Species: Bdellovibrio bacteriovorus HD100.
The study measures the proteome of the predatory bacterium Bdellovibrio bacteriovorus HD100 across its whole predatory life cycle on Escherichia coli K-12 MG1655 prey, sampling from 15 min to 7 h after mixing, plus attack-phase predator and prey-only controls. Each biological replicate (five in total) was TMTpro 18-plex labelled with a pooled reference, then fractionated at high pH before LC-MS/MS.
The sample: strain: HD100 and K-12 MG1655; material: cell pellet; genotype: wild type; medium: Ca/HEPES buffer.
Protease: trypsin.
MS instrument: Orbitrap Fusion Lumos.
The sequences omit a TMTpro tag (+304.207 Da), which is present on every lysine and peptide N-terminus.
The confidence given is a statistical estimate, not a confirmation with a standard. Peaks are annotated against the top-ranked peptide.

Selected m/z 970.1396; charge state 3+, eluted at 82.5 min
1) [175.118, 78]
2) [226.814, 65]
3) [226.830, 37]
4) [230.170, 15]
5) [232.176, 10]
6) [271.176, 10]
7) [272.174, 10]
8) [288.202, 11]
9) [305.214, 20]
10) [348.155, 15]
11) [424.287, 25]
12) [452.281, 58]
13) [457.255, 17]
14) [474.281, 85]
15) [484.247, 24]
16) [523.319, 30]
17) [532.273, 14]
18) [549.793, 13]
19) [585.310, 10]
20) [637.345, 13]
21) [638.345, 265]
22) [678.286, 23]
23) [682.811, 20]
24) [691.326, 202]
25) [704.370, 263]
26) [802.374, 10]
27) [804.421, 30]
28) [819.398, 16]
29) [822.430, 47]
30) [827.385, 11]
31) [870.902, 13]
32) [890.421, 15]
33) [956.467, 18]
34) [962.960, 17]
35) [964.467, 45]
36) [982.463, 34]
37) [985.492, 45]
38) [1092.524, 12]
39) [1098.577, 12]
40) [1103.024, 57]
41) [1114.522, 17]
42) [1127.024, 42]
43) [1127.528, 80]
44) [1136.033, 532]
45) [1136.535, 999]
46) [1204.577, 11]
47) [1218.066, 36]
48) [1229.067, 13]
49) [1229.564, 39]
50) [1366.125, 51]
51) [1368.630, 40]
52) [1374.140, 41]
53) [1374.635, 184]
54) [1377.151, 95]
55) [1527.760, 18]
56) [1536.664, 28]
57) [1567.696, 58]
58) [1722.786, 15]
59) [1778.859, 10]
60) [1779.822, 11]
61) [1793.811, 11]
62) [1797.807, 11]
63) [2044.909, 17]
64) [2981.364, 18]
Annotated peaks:
- y1, 175.118
- y2, 288.202
- y3, 474.281
- y5, 704.370
- y6, 819.398
- y7, 982.463
- y10²⁺, 691.326
- y19²⁺, 1136.033
- y21²⁺, 1229.067
- b1, 452.281
- b2, 523.319
- b3, 638.345
- b5, 822.430
- b6, 985.492
- b7, 1098.577
- b12, 1527.760
- b17²⁺, 1103.024
- b19²⁺, 1218.066
- y2-NH3, 271.176
- y3-NH3, 457.255
- y4-H2O, 585.310
- y6-NH3, 802.374
- y10-NH3²⁺, 682.811
- y12-NH3, 1536.664
- y15-NH3, 1793.811
- y19-H2O²⁺, 1127.024
- y19-NH3²⁺, 1127.528
- b5-H2O, 804.421
- a1, 424.287
- parent-NH3³⁺, 964.467
- PSY internal, 348.155
- PSYLA internal, 532.273
- intact tag, 305.214
- y19²⁺ M+1, 1136.535
Shortlist: {"FADPSYLASVGDNREYDTEWLR": "99%"}
PTMs: only the fixed ones
Chemical formula: C124[13C]7H191N31[15N]2O42
Precursor mass error: -1.0 ppm
Bond coverage: 13 of 21
Protein: PtrB protein (ptrB, Q6MII2)
Location: 372-393
Taxon: Bdellovibrio bacteriovorus
Order taken from the database: P4-S5, A8-D12, N13-E15, T18-E19